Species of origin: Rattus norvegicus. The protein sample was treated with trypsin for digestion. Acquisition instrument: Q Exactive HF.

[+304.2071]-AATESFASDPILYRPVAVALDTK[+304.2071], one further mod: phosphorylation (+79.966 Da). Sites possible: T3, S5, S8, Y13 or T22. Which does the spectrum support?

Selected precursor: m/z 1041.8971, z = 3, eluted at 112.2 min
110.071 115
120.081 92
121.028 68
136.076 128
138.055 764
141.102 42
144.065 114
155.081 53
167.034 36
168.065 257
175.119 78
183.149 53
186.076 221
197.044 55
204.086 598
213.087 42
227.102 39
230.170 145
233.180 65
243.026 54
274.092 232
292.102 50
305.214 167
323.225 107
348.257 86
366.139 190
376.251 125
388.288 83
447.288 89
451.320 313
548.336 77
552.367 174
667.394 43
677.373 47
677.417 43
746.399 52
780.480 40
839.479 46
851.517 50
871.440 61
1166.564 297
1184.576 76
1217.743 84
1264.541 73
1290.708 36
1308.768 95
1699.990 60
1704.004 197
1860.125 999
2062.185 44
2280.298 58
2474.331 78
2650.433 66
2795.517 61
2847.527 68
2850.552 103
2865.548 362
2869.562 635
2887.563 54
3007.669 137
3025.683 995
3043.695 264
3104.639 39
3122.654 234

[+304.2071]-AATES[+79.9663]FASDPILYRPVAVALDTK[+304.2071], with S5 as the site. S5 accounts for b3 at 548.336 and b4 at 677.373, which T3 cannot do. A fit to y16 at 2062.185 and y18 at 2280.298 is obtained with S5 and not with S8. S5 fits b9 at 1264.541, y14 at 1860.125 and y18 at 2280.298; the alternative, Y13, fails to.

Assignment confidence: good
Marked peaks: 120.081 = imm F; 136.076 = imm Y; 305.214 = tag ion; 348.257 = a1; 376.251 = b1; 447.288 = b2; 451.320 = y1; 548.336 = b3; 552.367 = y2; 667.394 = y3; 677.373 = b4; 746.399 = b5-H3PO4; 780.480 = y4; 851.517 = y5; 1166.564 = b9-H3PO4; 1217.743 = y9; 1264.541 = b9; 1860.125 = y14; 2062.185 = y16; 2280.298 = y18; 2474.331 = b21-H3PO4; 2650.433 = y22-H3PO4